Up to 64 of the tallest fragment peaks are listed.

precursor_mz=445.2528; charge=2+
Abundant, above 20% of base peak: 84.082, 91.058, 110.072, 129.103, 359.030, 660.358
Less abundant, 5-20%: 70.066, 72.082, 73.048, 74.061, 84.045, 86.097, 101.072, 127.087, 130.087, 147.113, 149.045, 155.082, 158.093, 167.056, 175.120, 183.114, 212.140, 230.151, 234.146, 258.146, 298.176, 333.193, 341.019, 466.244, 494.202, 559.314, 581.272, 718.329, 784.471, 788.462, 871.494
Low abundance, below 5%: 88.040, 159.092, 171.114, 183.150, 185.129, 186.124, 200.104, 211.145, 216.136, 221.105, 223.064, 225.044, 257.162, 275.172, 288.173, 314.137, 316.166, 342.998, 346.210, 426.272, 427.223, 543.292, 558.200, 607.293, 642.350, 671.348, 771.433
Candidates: {"TKTDPLSK": "99%"}
Mods: none; Elemental formula: C38H68N10O14; Mass error: -0.7 ppm; Bonds covered: 5 of 7; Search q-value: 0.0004; Source protein: Ferritin-like domain-containing protein (SRIMR7_27815, A0ABY3Z868); Position in protein: 186-193; Organism: Streptomyces rimosus; Observed mass: 888.491 Da; Order not fixed by the main ion series: D4-L6
Annotated peaks: {"70.07": "imm(P)", "74.06": "a1", "84.08": "imm(K-NH3)", "86.10": "imm(L/I)", "88.04": "imm(D)", "129.10": "y1-H2O", "130.09": "y1-NH3", "147.11": "y1", "212.14": "b2-H2O", "216.14": "y2-H2O", "230.15": "b2", "234.15": "y2", "298.18": "int(PLS)", "314.14": "int(TDP)", "426.27": "y4-H2O", "427.22": "int(TDPL)", "559.31": "y5", "642.35": "y6-H2O", "660.36": "y6", "771.43": "y7-NH3", "788.46": "y7"}

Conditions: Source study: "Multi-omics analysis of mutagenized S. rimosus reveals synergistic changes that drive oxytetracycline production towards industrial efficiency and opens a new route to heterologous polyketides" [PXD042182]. Sample origin: Streptomyces rimosus subsp. rimosus. The sample: material: cells. Proteolysis was carried out with trypsin. Measured on Q Exactive HF. Note that fragments of known charge are reported as if singly charged.